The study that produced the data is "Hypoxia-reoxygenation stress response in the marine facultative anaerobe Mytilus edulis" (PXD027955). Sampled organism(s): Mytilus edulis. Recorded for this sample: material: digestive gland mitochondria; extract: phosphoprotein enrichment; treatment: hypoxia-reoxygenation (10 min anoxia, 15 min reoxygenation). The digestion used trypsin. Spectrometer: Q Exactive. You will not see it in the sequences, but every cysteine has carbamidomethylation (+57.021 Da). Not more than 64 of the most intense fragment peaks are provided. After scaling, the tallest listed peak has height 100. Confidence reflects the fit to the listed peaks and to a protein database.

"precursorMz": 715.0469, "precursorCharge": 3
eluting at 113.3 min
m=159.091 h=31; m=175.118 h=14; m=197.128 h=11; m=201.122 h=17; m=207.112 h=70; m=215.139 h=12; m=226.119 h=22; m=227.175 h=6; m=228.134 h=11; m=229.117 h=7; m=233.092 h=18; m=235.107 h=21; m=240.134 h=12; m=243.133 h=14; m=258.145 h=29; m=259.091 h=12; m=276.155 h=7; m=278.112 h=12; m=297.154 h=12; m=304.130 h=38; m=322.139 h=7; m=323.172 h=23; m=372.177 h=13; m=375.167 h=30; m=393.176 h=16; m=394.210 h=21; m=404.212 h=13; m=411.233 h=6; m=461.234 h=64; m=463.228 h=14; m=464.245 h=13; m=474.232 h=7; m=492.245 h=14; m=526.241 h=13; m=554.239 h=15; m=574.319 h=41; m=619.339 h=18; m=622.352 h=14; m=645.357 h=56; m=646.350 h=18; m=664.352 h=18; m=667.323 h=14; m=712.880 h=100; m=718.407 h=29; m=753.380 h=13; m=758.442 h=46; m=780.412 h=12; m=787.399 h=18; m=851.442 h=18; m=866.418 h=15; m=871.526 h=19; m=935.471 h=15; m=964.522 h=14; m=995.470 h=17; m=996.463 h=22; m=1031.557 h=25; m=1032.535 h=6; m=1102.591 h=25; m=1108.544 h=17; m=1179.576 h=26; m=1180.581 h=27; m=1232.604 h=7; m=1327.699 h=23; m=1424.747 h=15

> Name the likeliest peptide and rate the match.
SFSAVINPPQACILAIGGAEK (prob. 99%)

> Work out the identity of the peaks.
207.112 a(2), 226.119 int(PQ), 227.175 int(IL), 228.134 int(IN), 235.107 b(2), 258.145 y(2)-H2O, 276.155 y(2), 297.154 int(PQA), 304.130 b(3)-H2O, 322.139 b(3), 323.172 int(PPQ), 375.167 b(4)-H2O, 393.176 b(4), 394.210 int(PPQA), 404.212 y(4), 461.234 y(5), 474.232 b(5)-H2O, 492.245 b(5), 554.239 int(PPQAC), 574.319 y(6), 645.357 y(7), 664.352 y(13)++, 667.323 int(PPQACI), 712.880 y(14)++, 758.442 y(8), 871.526 y(9), 1031.557 y(10), 1102.591 y(11), 1327.699 y(13), 1424.747 y(14)
Probable second peptide in the scan: YNEELWQALEEDEFAKK (3+), giving 278.112 b(2), 622.352 y(5), 866.418 y(7), 995.470 y(8), 1108.544 y(9)